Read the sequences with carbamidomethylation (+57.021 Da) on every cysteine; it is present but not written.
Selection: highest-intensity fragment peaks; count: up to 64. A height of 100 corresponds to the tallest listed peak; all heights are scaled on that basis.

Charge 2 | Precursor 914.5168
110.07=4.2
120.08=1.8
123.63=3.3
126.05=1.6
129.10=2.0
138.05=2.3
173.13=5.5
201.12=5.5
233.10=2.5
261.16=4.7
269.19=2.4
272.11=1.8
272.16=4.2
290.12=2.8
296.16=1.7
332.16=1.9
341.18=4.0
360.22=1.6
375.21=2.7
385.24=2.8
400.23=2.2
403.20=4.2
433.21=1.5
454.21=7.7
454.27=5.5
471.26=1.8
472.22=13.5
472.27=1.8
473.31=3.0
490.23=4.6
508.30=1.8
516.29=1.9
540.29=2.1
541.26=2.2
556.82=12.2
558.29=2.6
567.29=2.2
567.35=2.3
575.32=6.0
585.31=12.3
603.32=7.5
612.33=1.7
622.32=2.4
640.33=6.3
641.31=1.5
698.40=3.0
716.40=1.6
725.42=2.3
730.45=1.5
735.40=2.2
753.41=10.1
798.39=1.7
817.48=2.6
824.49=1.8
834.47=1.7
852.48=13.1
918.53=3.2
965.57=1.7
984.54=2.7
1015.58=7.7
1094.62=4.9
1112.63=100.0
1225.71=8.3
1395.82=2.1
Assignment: SIMTGLLPPTSGTVLVGGK
Posterior probability: 0.99
PTMs: none; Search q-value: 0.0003; From protein: Retinal-specific phospholipid-transporting ATPase ABCA4 (ABCA4, F1MWM0); Measured neutral mass: 1827.019 Da; Peptide ends: one end was not made by the enzyme; Stretches of unproven order: S1-I2, G12-V14, G17-K19
Identified fragments: [(1112.63, "y12"), (472.22, "b5-H2O"), (585.31, "b6-H2O"), (556.82, "y12 2+"), (1225.71, "y13"), (1015.58, "y11"), (603.32, "b6"), (575.32, "a6"), (201.12, "b2"), (173.13, "a2"), (1094.62, "y12-H2O"), (261.16, "y3"), (490.23, "b5"), (403.20, "int(IMTG)"), (272.16, "int(TGL)"), (918.53, "y10"), (698.40, "b7-H2O"), (473.31, "y5"), (385.24, "int(TGLL)"), (290.12, "int(MTG)"), (817.48, "y9"), (233.10, "int(MT)"), (541.26, "int(PPTSGT)"), (1395.82, "y15"), (129.10, "y1-H2O"), (332.16, "b3"), (272.11, "int(MTG-H2O)"), (508.30, "y11 2+"), (296.16, "int(PPT)"), (716.40, "b7"), (360.22, "y4"), (730.45, "y8"), (433.21, "b4")]

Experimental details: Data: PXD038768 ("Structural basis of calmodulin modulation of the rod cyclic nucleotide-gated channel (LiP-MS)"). The sample is from Bos taurus. The sample: material: rod outer segment membranes. The proteins were cleaved with trypsin. Fragmentation: HCD; instrument: Orbitrap Exploris 480.